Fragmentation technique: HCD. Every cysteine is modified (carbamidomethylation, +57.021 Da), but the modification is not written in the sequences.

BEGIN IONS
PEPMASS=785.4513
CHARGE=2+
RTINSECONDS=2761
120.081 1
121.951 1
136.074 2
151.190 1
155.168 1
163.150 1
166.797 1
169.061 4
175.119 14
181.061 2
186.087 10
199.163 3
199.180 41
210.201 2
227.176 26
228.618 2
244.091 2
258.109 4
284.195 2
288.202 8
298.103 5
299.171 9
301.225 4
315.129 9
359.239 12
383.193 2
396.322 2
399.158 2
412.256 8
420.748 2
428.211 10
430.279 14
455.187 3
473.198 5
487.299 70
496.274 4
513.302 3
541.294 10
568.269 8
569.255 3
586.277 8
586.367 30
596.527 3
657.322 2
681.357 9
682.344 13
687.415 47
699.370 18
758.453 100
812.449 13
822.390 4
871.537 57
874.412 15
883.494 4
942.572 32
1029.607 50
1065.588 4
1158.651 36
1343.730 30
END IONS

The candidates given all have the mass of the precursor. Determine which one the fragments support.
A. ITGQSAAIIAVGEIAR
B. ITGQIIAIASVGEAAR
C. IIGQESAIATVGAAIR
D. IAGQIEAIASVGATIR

C, IIGQESAIATVGAAIR.

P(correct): 99%
What each peak is: 175.119 (y(1) +R), 288.202 (y(2) +I), 359.239 (y(3) +A), 430.279 (y(4) +A), 487.299 (y(5) +G), 586.367 (y(6) +V), 687.415 (y(7) +T), 758.453 (y(8) +A), 871.537 (y(9) +I), 942.572 (y(10) +A), 1029.607 (y(11) +S), 1158.651 (y(12) +E), 1343.730 (y(14) +GQ), 227.176 (b(2) +II), 284.195 (b(3) +G), 412.256 (b(4) +Q), 541.294 (b(5) +E), 699.370 (b(7) +SA), 812.449 (b(8) +I), 883.494 (b(9) +A), 681.357 (b(7)-H2O), 682.344 (b(7)-NH3), 1065.588 (b(11)-H2O), 199.180 (a(2)), 513.302 (a(5)), 186.087 (internal-GQ), 258.109 (internal-QE), 299.171 (internal-IGQ), 315.129 (internal-GQE), 428.211 (internal-IGQE)